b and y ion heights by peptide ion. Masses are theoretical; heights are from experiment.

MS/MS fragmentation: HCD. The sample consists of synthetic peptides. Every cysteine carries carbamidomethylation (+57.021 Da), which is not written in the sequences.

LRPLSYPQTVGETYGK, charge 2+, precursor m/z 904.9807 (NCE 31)
147.113 28 y(1)+
204.134 100 y(2)+
270.192 49 b(2)+
367.198 73 y(3)+
468.245 60 y(4)+
480.329 8 b(4)+
528.795 20 b(9)++
567.361 16 b(5)+
578.330 7 b(10)++
597.288 13 y(5)+
606.840 9 b(11)++
654.309 75 y(6)+
671.362 11 b(12)++
721.886 10 b(13)++
730.425 81 b(6)+
753.378 19 y(7)+
770.388 9 y(14)++
803.417 3 b(14)++
827.477 3 b(7)+
848.439 8 y(15)++
854.425 20 y(8)+
955.536 31 b(8)+
1056.584 28 b(9)+
1079.537 50 y(10)+
1155.652 55 b(10)+
1212.674 20 b(11)+
1242.600 9 y(11)+
1329.632 4 y(12)+
1341.716 52 b(12)+
1442.764 28 b(13)+
1539.769 21 y(14)+
1605.827 16 b(14)+

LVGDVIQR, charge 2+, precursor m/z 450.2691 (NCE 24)
175.119 1 y(1)+
213.160 20 b(2)+
270.181 1 b(3)+
303.178 1 y(2)+
385.208 3 b(4)+
393.727 3 y(7)++
416.262 5 y(3)+
484.277 1 b(5)+
515.330 8 y(4)+
630.357 4 y(5)+
687.378 100 y(6)+
786.447 12 y(7)+

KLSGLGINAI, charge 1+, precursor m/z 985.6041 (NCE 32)
242.186 9 b(2)+
317.182 13 y(3)+
329.218 11 b(3)+
386.240 9 b(4)+
499.324 52 b(5)+
556.345 41 b(6)+
600.372 7 y(6)+
669.429 100 b(7)+
744.425 17 y(8)+
783.472 47 b(8)+
854.509 68 b(9)+

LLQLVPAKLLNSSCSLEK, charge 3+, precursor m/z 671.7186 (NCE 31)
147.113 11 y(1)+
227.175 19 b(2)+
276.155 4 y(2)+
355.234 32 b(3)+
468.318 11 b(4)+
476.271 4 y(4)+
567.386 4 b(5)+
636.302 2 y(5)+
639.840 10 y(11)++
675.358 4 y(12)++
723.334 5 y(6)+
723.885 100 y(13)++
773.419 33 y(14)++
810.366 9 y(7)+
829.961 12 y(15)++
893.990 16 y(16)++
924.409 16 y(8)+
1037.493 10 y(9)+
1150.577 9 y(10)+
1446.762 6 y(13)+

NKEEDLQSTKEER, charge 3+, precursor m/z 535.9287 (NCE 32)
175.119 12 y(1)+
243.145 12 b(2)+
281.153 5 y(4)++
304.162 27 y(2)+
308.632 1 b(5)++
331.677 7 y(5)++
365.174 2 b(6)++
372.188 11 b(3)+
375.193 14 y(6)++
429.204 1 b(7)++
433.204 20 y(3)+
439.222 6 y(7)++
472.720 1 b(8)++
495.764 33 y(8)++
553.278 15 y(9)++
561.299 20 y(4)+
616.257 20 b(5)+
617.799 43 y(10)++
651.812 2 b(11)++
662.347 21 y(5)+
682.320 100 y(11)++
729.341 8 b(6)+
746.368 11 y(12)++
749.379 59 y(6)+
857.400 3 b(7)+
877.437 16 y(7)+
944.432 1 b(8)+
990.521 3 y(8)+
1045.480 1 b(9)+
1105.548 4 y(9)+
1234.591 1 y(10)+

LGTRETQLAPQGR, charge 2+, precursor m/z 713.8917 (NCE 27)
175.119 47 y(1)+
428.262 18 b(4)+
457.252 78 y(4)+
528.289 46 y(5)+
641.373 28 y(6)+
769.432 19 y(7)+
870.479 44 y(8)+
899.495 19 b(8)+
970.532 100 b(9)+
999.522 27 y(9)+
1252.664 23 b(12)+

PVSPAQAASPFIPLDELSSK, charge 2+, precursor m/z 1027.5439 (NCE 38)
147.113 13 y(1)+
197.128 39 b(2)+
234.145 12 y(2)+
284.160 41 b(3)+
321.177 21 y(3)+
381.213 7 b(4)+
434.261 19 y(4)+
452.250 9 b(5)+
563.304 26 y(5)+
580.309 7 b(6)+
678.330 16 y(6)+
791.415 6 y(7)+
888.467 100 y(8)+
1001.551 10 y(9)+
1053.536 5 b(11)+
1245.672 19 y(11)+
1332.705 5 y(12)+
1403.742 6 y(13)+

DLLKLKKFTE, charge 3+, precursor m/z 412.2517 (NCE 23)
148.060 4 y(1)+
229.118 8 b(2)+
249.108 1 y(2)+
326.687 1 y(5)++
342.202 1 b(3)+
383.229 1 y(6)++
396.177 1 y(3)+
420.289 1 b(7)++
447.276 9 y(7)++
470.297 1 b(4)+
493.823 1 b(8)++
503.818 100 y(8)++
524.271 2 y(4)+
544.347 5 b(9)++
560.360 7 y(9)++
583.381 1 b(5)+
652.366 1 y(5)+
765.451 3 y(6)+
893.545 1 y(7)+

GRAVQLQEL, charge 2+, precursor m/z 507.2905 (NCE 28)
132.102 26 y(1)+
214.130 2 b(2)+
256.651 12 b(5)++
261.145 12 y(2)+
285.167 2 b(3)+
313.193 20 b(6)++
377.222 16 b(7)++
384.235 16 b(4)+
389.203 5 y(3)+
441.743 16 b(8)++
502.287 2 y(4)+
512.294 61 b(5)+
625.378 62 b(6)+
630.346 1 y(5)+
753.437 100 b(7)+
882.479 36 b(8)+

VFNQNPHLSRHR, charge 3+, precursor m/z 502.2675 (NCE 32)
175.119 16 y(1)+
247.144 7 b(2)+
312.178 3 y(2)+
334.701 1 y(5)++
361.187 1 b(3)+
403.231 2 y(6)++
451.757 21 y(7)++
508.778 14 y(8)++
572.808 19 y(9)++
629.829 100 y(10)++
700.341 1 b(6)+
703.363 56 y(11)++
902.507 1 y(7)+

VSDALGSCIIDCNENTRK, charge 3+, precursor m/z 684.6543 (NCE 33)
147.113 45 y(1)+
187.108 69 b(2)+
302.135 47 b(3)+
373.172 32 b(4)+
404.262 8 y(3)+
486.256 15 b(5)+
518.305 10 y(4)+
575.269 13 y(9)++
631.812 11 y(10)++
711.827 23 y(11)++
755.343 29 y(12)++
761.390 31 y(6)+
783.854 100 y(13)++
840.396 48 y(14)++
875.914 19 y(15)++
921.421 48 y(7)+
933.428 29 y(16)++
976.944 19 y(17)++
1036.448 82 y(8)+
1149.532 61 y(9)+
1262.616 23 y(10)+

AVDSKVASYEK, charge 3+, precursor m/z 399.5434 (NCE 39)
147.113 87 y(1)+
171.113 56 b(2)+
276.155 60 y(2)+
286.140 6 b(3)+
373.172 2 b(4)+
412.729 10 y(7)++
439.219 47 y(3)+
456.245 6 y(8)++
501.267 9 b(5)+
513.759 2 y(9)++
526.251 62 y(4)+
597.288 100 y(5)+
600.335 4 b(6)+
696.356 88 y(6)+
824.451 8 y(7)+
911.483 4 y(8)+
1026.510 2 y(9)+

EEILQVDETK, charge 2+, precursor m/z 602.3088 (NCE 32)
147.113 12 y(1)+
248.160 28 y(2)+
259.092 79 b(2)+
372.177 22 b(3)+
377.203 13 y(3)+
416.724 9 y(7)++
492.230 41 y(4)+
591.298 73 y(5)+
719.357 82 y(6)+
832.441 100 y(7)+
945.525 43 y(8)+

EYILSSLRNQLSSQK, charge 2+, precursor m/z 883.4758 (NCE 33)
147.113 26 y(1)+
275.171 11 y(2)+
293.113 100 b(2)+
362.203 25 y(3)+
406.197 34 b(3)+
449.235 33 y(4)+
562.320 7 y(5)+
624.339 7 y(11)++
680.881 3 y(12)++
690.378 2 y(6)+
737.423 3 y(13)++
804.421 6 y(7)+
960.522 4 y(8)+
962.531 4 b(8)+
1073.606 3 y(9)+
1076.573 3 b(9)+
1160.638 10 y(10)+
1247.670 20 y(11)+
1317.716 6 b(11)+
1360.754 11 y(12)+
1404.748 3 b(12)+
1491.780 3 b(13)+